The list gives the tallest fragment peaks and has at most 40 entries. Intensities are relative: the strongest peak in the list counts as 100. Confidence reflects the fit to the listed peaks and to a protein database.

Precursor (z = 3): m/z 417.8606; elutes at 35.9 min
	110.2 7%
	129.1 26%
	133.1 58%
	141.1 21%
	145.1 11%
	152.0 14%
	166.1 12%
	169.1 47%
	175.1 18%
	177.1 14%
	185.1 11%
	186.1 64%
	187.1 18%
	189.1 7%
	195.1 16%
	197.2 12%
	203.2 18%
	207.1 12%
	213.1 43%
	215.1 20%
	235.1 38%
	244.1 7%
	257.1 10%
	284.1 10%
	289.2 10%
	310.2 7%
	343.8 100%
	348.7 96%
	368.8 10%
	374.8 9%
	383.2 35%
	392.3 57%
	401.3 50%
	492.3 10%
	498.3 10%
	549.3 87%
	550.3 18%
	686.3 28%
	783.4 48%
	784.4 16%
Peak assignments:
ion	m/z
y(5)++	343.8
y(4)+	549.3
b(2)+	186.1
y(6)++	392.3
y(6)+	783.4
b(2)-NH3+	169.1
b(5)++	235.1
y(5)+	686.3
b(3)++	129.1
y(1)+	175.1
y(4)+ isotope	550.3
y(6)+ isotope	784.4
y(8)++	498.3
b(6)++	284.1
y(3)+	492.3
b(3)+	257.1
y(2)-NH3+	289.2
imm. H	110.2
Best match: GQAPDPHGWMR (99%)
Elemental formula: C54H78N18O15S
Theoretical neutral mass: 1250.5615 Da
Backbone bonds with an ion: 7 of 10
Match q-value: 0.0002
Measured neutral mass: 1250.560 Da
Residues whose order the peaks leave open: G1-Q2, P4-D5, W9-M10

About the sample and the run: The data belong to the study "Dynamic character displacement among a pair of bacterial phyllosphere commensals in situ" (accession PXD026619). The study's record names Rhizobium sp. Leaf68 and Sphingomonas sp. Leaf257. The digest was prepared with trypsin. The spectra come from Orbitrap Fusion, and fragmentation was by HCD. Fragment masses are of low resolution, good to about 0.5 m/z.